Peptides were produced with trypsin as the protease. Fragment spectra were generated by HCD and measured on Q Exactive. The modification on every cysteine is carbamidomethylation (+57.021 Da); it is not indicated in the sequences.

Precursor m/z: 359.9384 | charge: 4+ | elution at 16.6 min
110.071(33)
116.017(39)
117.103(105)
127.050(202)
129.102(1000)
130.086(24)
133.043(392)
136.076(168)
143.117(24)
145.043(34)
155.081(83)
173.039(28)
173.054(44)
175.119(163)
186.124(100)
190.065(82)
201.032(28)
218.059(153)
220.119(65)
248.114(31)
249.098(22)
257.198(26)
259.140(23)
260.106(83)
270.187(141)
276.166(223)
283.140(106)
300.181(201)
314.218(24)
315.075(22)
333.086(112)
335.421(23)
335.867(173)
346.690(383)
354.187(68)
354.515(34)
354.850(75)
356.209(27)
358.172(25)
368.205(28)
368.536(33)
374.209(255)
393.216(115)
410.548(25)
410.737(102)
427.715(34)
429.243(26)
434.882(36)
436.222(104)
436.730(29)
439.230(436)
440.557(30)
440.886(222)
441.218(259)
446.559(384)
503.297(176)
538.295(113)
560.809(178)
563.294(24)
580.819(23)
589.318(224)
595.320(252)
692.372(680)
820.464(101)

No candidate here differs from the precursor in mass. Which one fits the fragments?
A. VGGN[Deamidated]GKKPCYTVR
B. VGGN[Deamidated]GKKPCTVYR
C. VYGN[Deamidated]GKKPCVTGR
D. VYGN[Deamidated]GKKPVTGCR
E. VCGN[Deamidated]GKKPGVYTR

VCGN[Deamidated]GKKPGVYTR, labeled E.

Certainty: confident
Labelled peaks: 133.04 is imm C(cam), 136.08 is imm Y, 155.08 is PG internal, 173.05 is GN[Deamidated] internal, 175.12 is y1, 186.12 is GK internal, 190.07 is CG-CO internal, 218.06 is CG internal, 220.12 is y3++, 257.20 is KK internal, 259.14 is y2-NH3, 260.11 is b2, 276.17 is y2, 314.22 is GKK internal, 333.09 is CGN[Deamidated] internal, 335.87 is y9+++, 346.69 is y6++, 358.17 is GN[Deamidated]GK internal, 374.21 is y10+++, 393.22 is y11+++, 410.74 is y7++, 429.24 is N[Deamidated]GKK internal, 439.23 is y3, 441.22 is b9-H2O++, 446.56 is y12+++, 503.30 is y9++, 538.30 is y4, 560.81 is y10++, 589.32 is y11++, 595.32 is y5, 692.37 is y6, 820.46 is y7